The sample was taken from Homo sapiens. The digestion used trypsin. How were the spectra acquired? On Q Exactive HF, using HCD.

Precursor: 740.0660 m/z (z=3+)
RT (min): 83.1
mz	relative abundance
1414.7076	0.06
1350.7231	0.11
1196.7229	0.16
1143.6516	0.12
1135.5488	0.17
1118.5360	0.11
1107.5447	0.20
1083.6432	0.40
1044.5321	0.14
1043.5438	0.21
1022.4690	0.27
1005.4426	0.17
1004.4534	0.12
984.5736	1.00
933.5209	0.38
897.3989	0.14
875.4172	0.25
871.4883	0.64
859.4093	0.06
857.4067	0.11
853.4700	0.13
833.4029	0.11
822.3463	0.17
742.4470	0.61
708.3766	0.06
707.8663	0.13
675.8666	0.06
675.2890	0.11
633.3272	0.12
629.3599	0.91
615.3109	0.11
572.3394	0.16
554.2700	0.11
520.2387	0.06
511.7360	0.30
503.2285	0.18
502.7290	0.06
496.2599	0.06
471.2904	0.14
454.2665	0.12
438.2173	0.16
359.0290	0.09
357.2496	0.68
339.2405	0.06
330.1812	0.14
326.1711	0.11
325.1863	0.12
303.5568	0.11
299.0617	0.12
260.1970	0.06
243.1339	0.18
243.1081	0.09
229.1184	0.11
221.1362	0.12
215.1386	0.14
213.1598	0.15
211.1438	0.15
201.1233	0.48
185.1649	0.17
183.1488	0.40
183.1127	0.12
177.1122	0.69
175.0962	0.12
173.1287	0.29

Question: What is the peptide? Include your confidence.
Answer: VTFN[Deamidated]GLNQM[Oxidation]IVIELGTNPLK, 95%

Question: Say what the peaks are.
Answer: y9 984.5736, y6 629.3599, y3 357.2496, y8 871.4883, y7 742.4470, b2 201.1233, PL-CO internal 183.1488, y10 1083.6432, a2 173.1287, b9 1022.4690, b8 875.4172, a10 1107.5447, IE internal 243.1339, LNQM[Oxidation] internal 503.2285, IV-CO internal 185.1649, b9-NH3 1005.4426, b10 1135.5488, y5 572.3394, y11 1196.7229, PL internal 211.1438, IV internal 213.1598, b3-H2O 330.1812, y4 471.2904, IE-CO internal 215.1386, y8-H2O 853.4700, y4-NH3 454.2665, NPL internal 325.1863, b9-H2O 1004.4534, b6 633.3272, b2-H2O 183.1127, b6-H2O 615.3109, b8-H2O 857.4067, NQ internal 243.1081, b5 520.2387, y3-H2O 339.2405, y2 260.1970

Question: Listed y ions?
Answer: y2, y3, y4, y5, y6, y7, y8, y9, y10 and y11.